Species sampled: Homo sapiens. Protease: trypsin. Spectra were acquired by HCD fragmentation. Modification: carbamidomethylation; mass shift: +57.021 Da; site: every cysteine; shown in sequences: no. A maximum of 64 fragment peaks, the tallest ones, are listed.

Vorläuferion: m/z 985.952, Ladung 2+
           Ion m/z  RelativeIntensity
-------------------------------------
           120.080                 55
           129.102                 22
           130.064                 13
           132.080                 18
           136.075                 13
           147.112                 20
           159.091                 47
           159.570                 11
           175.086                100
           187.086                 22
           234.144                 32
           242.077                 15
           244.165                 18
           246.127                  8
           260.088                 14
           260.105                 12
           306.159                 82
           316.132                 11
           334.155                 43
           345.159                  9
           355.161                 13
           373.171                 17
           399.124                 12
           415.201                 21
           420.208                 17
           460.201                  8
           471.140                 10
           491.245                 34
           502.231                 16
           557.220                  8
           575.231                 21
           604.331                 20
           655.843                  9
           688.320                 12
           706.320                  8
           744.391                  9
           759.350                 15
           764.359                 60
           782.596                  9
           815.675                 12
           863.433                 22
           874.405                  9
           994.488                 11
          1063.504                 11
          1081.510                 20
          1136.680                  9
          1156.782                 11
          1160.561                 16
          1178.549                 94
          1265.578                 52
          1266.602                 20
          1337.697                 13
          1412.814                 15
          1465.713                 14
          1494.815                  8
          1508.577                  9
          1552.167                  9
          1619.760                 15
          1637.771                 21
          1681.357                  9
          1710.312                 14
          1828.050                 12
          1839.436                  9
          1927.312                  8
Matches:
1) FWN(+0.98)GSLSPSMVCLAADSK, 99%
Modifications: deamidation on N3
Matched intensity: 63%
Bond coverage: 12 of 17
Source protein: Granzyme M (GZMM, P51124)
Location: 181-198
Observed mass: 1969.889 Da
Peak labels:
  120.080 Imm-F
  129.102 y1-H2O+
  147.112 y1+
  159.091 Imm-W
  234.144 y2+
  242.077 N(+0.98)GS-H2O internal
  260.088 N(+0.98)GS internal
  260.105 VC internal
  306.159 a2+
  316.132 PSM internal
  334.155 b2+
  345.159 CLA internal
  373.171 N(+0.98)GSL internal
  415.201 PSMV internal
  420.208 y4+
  491.245 y5+
  575.231 b5-H2O+
  604.331 y6+
  688.320 b6-H2O+
  706.320 b6+
  764.359 y7+
  863.433 y8+
  1063.504 y10-H2O+
  1081.510 y10+
  1160.561 y11-H2O+
  1178.549 y11+
  1265.578 y12+
  1465.713 y14+
  1619.760 y16-H2O+
  1637.771 y16+